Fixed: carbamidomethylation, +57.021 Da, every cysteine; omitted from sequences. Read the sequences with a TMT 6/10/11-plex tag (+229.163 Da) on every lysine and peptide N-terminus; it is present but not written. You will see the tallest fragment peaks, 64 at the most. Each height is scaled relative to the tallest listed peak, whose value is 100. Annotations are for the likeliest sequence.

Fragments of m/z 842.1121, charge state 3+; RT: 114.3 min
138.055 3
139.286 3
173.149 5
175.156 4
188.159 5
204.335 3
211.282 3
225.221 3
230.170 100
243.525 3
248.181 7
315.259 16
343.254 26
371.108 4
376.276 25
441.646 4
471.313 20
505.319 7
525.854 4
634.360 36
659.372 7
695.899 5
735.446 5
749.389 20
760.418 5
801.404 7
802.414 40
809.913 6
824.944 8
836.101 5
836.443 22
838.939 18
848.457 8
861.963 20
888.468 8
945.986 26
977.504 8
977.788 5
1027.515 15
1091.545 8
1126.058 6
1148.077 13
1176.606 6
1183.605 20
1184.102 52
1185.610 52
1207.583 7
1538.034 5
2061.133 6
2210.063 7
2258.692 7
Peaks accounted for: [(376.276, "y1 +K"), (505.319, "y2 +E"), (634.360, "y3 +E"), (749.389, "y4 +D"), (848.457, "y5 +V"), (977.504, "y6 +E"), (1207.583, "y8 +TE"), (861.963, "y11++ +SAK"), (1027.515, "y14++ +SED"), (1091.545, "y15++ +Q"), (343.254, "b1 +L"), (471.313, "b2 +Q"), (802.414, "b5 +SED"), (659.372, "b8++ +SAK"), (838.939, "b11++ +TEE"), (888.468, "b12++ +V"), (945.986, "b13++ +D"), (315.259, "a1"), (836.101, "p-H2O+++"), (836.443, "p-NH3+++"), (230.170, "tag ion")]
Hits:
1. LQSEDSAKTEEVDEEK 99%
Calculated monoisotopic mass: 2523.3160 Da; Explained intensity: 63%; Protein's organism: Homo sapiens; Residues whose order the peaks leave open: S3-D5, S6-K8, T9-E10

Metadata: The sample was sourced from Homo sapiens. Cleavage enzyme: trypsin. Mass spectrometer: Q Exactive. Fragmentation method: HCD.